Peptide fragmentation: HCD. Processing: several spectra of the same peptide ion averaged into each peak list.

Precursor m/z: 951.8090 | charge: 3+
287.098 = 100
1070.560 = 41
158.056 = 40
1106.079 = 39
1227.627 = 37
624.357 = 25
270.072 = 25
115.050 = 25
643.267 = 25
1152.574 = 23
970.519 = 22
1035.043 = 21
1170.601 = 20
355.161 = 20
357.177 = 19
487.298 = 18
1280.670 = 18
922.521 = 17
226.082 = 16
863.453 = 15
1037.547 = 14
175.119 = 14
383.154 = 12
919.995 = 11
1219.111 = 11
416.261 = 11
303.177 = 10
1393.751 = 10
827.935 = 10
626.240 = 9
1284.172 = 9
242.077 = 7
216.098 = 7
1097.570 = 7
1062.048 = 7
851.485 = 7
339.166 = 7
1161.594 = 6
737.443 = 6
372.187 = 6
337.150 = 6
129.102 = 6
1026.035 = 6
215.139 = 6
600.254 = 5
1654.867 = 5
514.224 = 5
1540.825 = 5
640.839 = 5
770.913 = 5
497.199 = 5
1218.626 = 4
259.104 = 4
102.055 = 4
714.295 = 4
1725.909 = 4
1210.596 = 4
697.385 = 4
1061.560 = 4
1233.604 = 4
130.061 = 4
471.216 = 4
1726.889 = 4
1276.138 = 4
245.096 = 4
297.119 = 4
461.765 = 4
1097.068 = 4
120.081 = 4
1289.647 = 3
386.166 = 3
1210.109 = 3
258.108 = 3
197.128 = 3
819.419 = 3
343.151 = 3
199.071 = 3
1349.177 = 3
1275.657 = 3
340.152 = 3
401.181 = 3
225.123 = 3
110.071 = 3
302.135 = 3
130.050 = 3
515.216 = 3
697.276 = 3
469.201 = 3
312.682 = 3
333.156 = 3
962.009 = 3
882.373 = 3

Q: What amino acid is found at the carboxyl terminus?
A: That is arginine (R).

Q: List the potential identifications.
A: [Carbamyl]-NELNEAAETLANFLKDDANIHAIQR
Estimated probability: 99%

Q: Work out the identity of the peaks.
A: 102.055 is imm E | 110.071 is imm H | 120.081 is imm F | 130.061 is a(1) | 158.056 is b(1) | 175.119 is y(1) | 197.128 is internal TL-H2O | 215.139 is internal TL | 259.104 is a(2) | 270.072 is b(2)-NH3 | 287.098 is b(2) | 302.135 is internal AET | 303.177 is y(2) | 312.682 is y(5)++ | 333.156 is internal ANF | 339.166 is internal ELN-H2O | 357.177 is internal ELN | 372.187 is a(3) | 383.154 is b(3)-NH3 | 386.166 is internal NEAA | 416.261 is y(3) | 461.765 is y(8)++ | 487.298 is y(4) | 497.199 is b(4)-NH3 | 514.224 is b(4) | 624.357 is y(5) | 626.240 is b(5)-NH3 | 640.839 is y(11)++ | 643.267 is b(5) | 697.276 is b(6)-NH3 | 697.385 is y(12)++ | 737.443 is y(6) | 770.913 is y(13)++ | 819.419 is y(14)-NH3++ | 827.935 is y(14)++ | 851.485 is y(7) | 863.453 is y(15)++ | 919.995 is y(16)++ | 922.521 is y(8) | 962.009 is y(17)-NH3++ | 970.519 is y(17)++ | 1026.035 is y(18)-H2O++ | 1035.043 is y(18)++ | 1037.547 is y(9) | 1061.560 is y(19)-H2O++ | 1062.048 is y(19)-NH3++ | 1070.560 is y(19)++ | 1097.068 is y(20)-H2O++ | 1097.570 is y(20)-NH3++ | 1106.079 is y(20)++ | 1152.574 is y(10) | 1161.594 is y(21)-H2O++ | 1170.601 is y(21)++ | 1218.626 is y(22)-H2O++ | 1219.111 is y(22)-NH3++ | 1227.627 is y(22)++ | 1275.657 is y(23)-NH3++ | 1276.138 is y(23)-NH3++ iso1 | 1280.670 is y(11) | 1284.172 is y(23)++ | 1393.751 is y(12) | 1540.825 is y(13) | 1654.867 is y(14) | 1725.909 is y(15) | 1726.889 is y(15) iso1